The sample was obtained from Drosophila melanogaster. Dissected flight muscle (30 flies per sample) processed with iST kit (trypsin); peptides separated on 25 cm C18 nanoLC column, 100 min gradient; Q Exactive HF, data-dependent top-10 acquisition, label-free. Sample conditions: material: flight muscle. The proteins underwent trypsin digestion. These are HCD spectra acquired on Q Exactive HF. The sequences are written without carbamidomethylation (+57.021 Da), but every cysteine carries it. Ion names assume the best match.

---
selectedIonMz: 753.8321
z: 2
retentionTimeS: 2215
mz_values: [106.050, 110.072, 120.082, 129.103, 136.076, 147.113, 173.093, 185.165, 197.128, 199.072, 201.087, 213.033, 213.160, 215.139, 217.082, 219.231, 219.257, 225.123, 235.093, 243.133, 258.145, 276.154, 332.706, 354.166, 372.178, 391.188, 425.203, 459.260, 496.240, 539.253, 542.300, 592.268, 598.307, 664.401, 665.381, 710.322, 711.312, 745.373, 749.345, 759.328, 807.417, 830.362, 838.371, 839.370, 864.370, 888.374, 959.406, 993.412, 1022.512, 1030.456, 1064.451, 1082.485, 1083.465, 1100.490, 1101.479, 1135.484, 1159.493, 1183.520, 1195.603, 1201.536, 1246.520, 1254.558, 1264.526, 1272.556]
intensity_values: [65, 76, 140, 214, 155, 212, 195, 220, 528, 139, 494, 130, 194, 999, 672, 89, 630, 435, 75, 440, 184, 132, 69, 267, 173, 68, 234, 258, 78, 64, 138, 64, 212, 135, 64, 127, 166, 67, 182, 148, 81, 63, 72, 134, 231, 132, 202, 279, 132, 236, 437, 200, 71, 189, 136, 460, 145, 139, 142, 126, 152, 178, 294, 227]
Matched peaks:
| m/z | ion |
|---|---|
| 106.050 | y_1 +S |
| 235.093 | y_2 +E |
| 749.345 | y_7 |
| 864.370 | y_8 +D |
| 993.412 | y_9 +E |
| 1064.451 | y_10 +A |
| 1135.484 | y_11 +A |
| 1264.526 | y_12 +E |
| 243.133 | b_2 +EL |
| 372.178 | b_3 +E |
| 1100.490 | b_10 |
| 1201.536 | b_11 +T |
| 1272.556 | b_12 +A |
| 217.082 | y_2-H2O |
| 1246.520 | y_12-H2O |
| 225.123 | b_2-H2O |
| 354.166 | b_3-H2O |
| 425.203 | b_4-H2O |
| 496.240 | b_5-H2O |
| 1082.485 | b_10-H2O |
| 1083.465 | b_10-NH3 |
| 1183.520 | b_11-H2O |
| 592.268 | b_11-H2O^2 |
| 1254.558 | b_12-H2O |
| 215.139 | a_2 |
| 173.093 | internal-TA |
| 201.087 | internal-EA |
Potential peptides:
- ELEAAEDRADTAES	0.99
Modified residues: none
Formula: C59H95N17O29
Calculated mass: 1505.6482 Da
Error: +1.0 ppm
Intensity explained: 55%
Cleavages seen: 10 of 13
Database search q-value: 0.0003
Species: Drosophila melanogaster